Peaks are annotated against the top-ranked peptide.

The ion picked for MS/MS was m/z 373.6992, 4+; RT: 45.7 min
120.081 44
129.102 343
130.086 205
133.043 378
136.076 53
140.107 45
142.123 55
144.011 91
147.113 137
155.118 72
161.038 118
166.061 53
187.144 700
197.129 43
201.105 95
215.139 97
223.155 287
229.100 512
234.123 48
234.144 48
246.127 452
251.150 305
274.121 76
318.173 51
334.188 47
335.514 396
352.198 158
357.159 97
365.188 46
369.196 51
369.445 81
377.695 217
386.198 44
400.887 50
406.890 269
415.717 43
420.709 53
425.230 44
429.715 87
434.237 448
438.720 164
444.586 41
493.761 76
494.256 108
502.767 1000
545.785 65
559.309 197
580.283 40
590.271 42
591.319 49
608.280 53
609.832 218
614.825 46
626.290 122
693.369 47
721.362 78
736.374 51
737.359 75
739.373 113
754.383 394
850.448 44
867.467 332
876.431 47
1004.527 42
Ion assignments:
  147.113 y1
  234.144 y2
  591.319 y5
  754.383 y6
  377.695 y6^2+
  867.467 y7
  434.237 y7^2+
  1004.527 y8
  502.767 y8^2+
  335.514 y8^3+
  559.309 y9^2+
  609.832 y10^2+
  406.890 y10^3+
  444.586 y11^3+
  274.121 b2
  129.102 y1-H2O
  130.086 y1-NH3
  736.374 y6-H2O
  737.359 y6-NH3
  850.448 y7-NH3
  425.230 y7-H2O^2+
  493.761 y8-H2O^2+
  494.256 y8-NH3^2+
  357.159 b3-H2O
  133.043 a1
  246.127 a2
  369.196 precursor-H2O^4+
  369.445 precursor-NH3^4+
  187.144 LT-CO internal
  197.129 LT-H2O internal
  215.139 LT internal
  223.155 LH-CO internal
  251.150 LH internal
  334.188 TLH-H2O internal
  352.198 TLH internal
  136.076 immonium Y
Proposed peptide: C(+57.02)LTLHIYRNSSK (99%)
Formula: C64H106N20O19S
Calculated mass: 1490.7664 Da
Mass error: +0.9 ppm
Matched intensity: 76%
Cleavages seen: 9 of 11
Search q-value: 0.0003
Measured neutral mass: 1490.768 Da
Peptide ends: one end was not made by the enzyme

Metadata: The digestion used trypsin. Peptides were fragmented with HCD and the spectra were recorded on Orbitrap Exploris 480.